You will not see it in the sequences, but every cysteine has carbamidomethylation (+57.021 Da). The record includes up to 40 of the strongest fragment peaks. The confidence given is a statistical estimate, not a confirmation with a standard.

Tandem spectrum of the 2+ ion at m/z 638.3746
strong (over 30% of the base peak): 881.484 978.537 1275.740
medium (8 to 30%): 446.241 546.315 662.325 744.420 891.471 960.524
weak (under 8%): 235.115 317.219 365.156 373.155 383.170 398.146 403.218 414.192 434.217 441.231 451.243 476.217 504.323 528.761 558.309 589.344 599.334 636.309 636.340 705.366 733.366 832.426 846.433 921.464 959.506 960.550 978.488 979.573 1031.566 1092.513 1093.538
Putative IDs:
1. ALLPHGAAIDAVK: confident, 99%
Mods: none
Elemental formula: C58H98N16O16
Calculated monoisotopic mass: 1274.7347 Da
Precursor error: -0.0 ppm
Bond coverage: 6 of 12
Observed mass: 1274.735 Da
Stretches of unproven order: A1-L2, A7-D10, A11-K13
Assigned peaks: 978.54 -> y10 | 881.48 -> y9 | 1275.74 -> prec | 960.52 -> y10-H2O | 744.42 -> y8 | 546.32 -> y11++ | 434.22 -> internal-PHGAA | 317.22 -> y3 | 589.34 -> b6 | 599.33 -> y6-NH3

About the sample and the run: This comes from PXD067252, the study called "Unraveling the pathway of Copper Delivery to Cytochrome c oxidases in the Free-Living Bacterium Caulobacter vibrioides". Species: Caulobacter vibrioides NA1000. Experimental condition: strain: NA1000; material: whole cells. enzyme=trypsin. Mass spectrometer: timsTOF Pro.